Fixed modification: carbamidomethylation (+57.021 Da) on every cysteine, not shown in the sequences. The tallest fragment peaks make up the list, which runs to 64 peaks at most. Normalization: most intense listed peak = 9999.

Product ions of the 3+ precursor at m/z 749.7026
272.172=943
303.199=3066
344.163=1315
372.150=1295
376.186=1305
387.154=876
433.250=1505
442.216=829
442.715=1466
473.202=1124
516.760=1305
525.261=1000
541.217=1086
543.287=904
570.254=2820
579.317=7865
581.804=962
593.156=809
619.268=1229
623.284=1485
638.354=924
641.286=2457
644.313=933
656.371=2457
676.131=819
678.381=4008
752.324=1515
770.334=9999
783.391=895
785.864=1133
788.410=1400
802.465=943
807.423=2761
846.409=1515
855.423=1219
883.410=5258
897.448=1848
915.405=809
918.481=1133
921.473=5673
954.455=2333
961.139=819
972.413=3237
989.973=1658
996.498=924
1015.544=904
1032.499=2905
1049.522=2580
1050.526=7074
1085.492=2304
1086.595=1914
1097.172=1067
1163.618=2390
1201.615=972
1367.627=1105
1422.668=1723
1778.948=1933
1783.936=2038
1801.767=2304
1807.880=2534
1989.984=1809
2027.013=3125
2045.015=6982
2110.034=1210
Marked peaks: 303.199: y3, 579.317: y5, 678.381: y6, 807.423: y7, 921.473: y8, 1049.522: y9, 525.261: y9^2+, 581.804: y10^2+, 638.354: y11^2+, 2045.015: y19, 972.413: b10, 1085.492: b11, 1032.499: y9-17, 516.760: y9-17^2+, 2027.013: y19-18, 1422.668: b14-18, 372.150: int(QNE), 376.186: int(EVF), 570.254: int(PAGTQD)
Match: AMPAGTQDAELIQNEVFEVGK [0.90]
Elemental formula: C97H155N25O34S | Calculated mass: 2246.0889 Da | Bond coverage: 9 of 20 | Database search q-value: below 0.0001 | Protein: Lysine--tRNA ligase (lysS, B8GXH3) | Location: 484-504 | Organism: Caulobacter vibrioides | Measured neutral mass: 2246.086 Da | Order not shown by the fragments: A1-M2, P3-E10, F17-E18, V19-K21

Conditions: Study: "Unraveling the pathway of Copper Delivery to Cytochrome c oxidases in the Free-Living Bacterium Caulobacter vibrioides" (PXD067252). Derived from Caulobacter vibrioides NA1000. The digestion used trypsin. Spectrometer: timsTOF Pro.